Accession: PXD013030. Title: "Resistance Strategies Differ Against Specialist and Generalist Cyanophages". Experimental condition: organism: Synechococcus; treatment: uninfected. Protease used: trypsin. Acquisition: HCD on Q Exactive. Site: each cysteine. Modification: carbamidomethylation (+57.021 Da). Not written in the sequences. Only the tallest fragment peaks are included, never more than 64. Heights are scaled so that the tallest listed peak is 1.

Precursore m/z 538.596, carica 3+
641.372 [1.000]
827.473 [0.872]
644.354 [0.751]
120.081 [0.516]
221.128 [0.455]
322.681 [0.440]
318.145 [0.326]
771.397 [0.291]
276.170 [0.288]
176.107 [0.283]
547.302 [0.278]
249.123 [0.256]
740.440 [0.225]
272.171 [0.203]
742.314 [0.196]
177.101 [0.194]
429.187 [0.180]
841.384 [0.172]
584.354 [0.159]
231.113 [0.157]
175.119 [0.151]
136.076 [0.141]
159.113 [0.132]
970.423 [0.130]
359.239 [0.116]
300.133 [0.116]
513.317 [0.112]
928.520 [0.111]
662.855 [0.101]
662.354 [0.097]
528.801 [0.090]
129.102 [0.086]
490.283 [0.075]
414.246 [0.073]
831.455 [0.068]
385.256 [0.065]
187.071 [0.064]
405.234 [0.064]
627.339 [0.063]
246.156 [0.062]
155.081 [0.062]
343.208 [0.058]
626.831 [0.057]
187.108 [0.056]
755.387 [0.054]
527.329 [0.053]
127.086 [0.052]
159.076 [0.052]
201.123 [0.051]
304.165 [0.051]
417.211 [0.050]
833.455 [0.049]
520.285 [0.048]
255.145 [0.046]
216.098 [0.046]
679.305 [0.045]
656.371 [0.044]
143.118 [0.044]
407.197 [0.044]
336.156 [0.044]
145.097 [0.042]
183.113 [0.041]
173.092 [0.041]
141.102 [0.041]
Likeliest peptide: YQHPSEVEPGMLAR
Confidence in the match: very strong, 99%
Not ruled out: nothing close
PTMs: none; Formula: C70H108N20O22S; Bonds covered: 9 of 13; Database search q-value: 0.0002; Measured neutral mass: 1612.766 Da; Order not fixed by the main ion series: Y1-H3, P4-E6
Ion assignments: 136.08 is imm. Y, 175.12 is y1, 246.16 is y2, 322.68 is y6++, 359.24 is y3, 429.19 is b3, 490.28 is y4, 547.30 is y5, 644.35 is y6, 742.31 is b6, 755.39 is y7-H2O, 841.38 is b7, 970.42 is b8
Probably co-isolated: FTSVGAQIPR (2+, m/z 538.30): 249.12 is b2, 272.17 is y2, 336.16 is b3, 385.26 is y3, 513.32 is y4, 584.35 is y5, 641.37 is y6, 740.44 is y7, 827.47 is y8, 928.52 is y9